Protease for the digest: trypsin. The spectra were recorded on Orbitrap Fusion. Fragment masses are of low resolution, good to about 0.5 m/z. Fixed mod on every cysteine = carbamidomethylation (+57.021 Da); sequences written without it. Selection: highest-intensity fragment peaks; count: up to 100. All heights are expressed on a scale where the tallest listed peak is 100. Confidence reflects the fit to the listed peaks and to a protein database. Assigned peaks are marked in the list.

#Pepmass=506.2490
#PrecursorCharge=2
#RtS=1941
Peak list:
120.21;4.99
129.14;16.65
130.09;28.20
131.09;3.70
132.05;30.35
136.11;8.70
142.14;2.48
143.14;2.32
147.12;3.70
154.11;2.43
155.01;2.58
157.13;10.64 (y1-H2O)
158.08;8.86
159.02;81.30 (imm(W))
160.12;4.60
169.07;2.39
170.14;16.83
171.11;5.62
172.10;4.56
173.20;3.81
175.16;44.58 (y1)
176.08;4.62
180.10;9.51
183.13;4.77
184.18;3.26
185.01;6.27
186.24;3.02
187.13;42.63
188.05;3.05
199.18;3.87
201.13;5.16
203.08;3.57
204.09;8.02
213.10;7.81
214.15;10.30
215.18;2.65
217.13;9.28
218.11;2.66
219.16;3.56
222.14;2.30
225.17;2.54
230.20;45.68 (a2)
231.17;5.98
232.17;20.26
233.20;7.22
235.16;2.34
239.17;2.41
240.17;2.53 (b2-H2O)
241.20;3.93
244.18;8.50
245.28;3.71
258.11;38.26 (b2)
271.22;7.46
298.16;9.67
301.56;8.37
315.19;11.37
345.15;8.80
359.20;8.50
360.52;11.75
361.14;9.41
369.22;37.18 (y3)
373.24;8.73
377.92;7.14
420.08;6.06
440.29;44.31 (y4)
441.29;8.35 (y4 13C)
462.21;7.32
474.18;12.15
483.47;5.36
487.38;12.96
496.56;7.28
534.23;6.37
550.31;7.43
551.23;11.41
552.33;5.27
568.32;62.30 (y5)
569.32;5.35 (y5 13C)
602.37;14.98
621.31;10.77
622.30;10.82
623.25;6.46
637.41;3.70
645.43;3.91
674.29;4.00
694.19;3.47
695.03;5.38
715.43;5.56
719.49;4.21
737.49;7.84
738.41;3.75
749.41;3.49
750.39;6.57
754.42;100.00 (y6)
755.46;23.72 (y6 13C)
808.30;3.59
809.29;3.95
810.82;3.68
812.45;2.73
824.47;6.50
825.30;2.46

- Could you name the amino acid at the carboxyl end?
  That is arginine (R).

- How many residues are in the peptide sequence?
  The peptide has 8 residues.

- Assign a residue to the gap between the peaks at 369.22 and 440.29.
  The gap is 71.07, which matches alanine (A), residue mass 71.04.

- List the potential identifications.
  AWWQAGHR
Confidence: 0.95

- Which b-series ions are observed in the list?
  b2.

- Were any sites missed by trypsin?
  No missed sites.

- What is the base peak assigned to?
  Ion y6 is the peak at m/z 754.42: the last 6 residues (WQAGHR), charge 1+.

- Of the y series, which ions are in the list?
  y1, y3, y4, y5 and y6.